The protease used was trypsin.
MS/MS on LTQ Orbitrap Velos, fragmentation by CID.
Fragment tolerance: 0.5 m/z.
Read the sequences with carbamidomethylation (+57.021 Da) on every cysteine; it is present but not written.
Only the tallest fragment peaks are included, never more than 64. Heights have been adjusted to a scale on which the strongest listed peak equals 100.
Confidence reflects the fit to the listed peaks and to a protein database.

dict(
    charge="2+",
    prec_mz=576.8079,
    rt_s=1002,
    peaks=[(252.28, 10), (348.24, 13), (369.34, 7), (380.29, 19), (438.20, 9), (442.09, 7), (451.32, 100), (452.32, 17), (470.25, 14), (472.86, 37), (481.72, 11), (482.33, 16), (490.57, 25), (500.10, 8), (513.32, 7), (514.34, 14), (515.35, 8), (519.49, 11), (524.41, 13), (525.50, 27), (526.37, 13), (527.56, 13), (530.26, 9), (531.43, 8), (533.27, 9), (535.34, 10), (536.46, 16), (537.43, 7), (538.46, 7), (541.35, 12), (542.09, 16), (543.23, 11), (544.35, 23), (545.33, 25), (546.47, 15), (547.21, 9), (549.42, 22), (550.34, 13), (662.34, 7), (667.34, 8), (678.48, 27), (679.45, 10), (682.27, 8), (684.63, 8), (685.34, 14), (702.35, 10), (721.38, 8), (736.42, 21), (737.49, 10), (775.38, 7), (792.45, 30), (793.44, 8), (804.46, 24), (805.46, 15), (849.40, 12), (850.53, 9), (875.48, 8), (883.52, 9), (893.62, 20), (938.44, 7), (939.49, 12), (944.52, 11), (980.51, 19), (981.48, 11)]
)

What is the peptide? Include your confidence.
1. TASTNNIAQAR[Label:13C(6)], 99%

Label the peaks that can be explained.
[(252.28, "y2"), (380.29, "y3"), (451.32, "y4"), (452.32, "y4 13C"), (678.48, "y6"), (679.45, "y6 13C"), (685.34, "b7-NH3"), (702.35, "b7"), (775.38, "y7-NH3"), (792.45, "y7"), (793.44, "y7 13C"), (875.48, "y8-H2O"), (883.52, "b9-H2O"), (893.62, "y8"), (980.51, "y9"), (981.48, "y9 13C")]

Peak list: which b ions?
b7.

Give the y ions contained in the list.
y2, y3, y4, y6, y7, y8 and y9.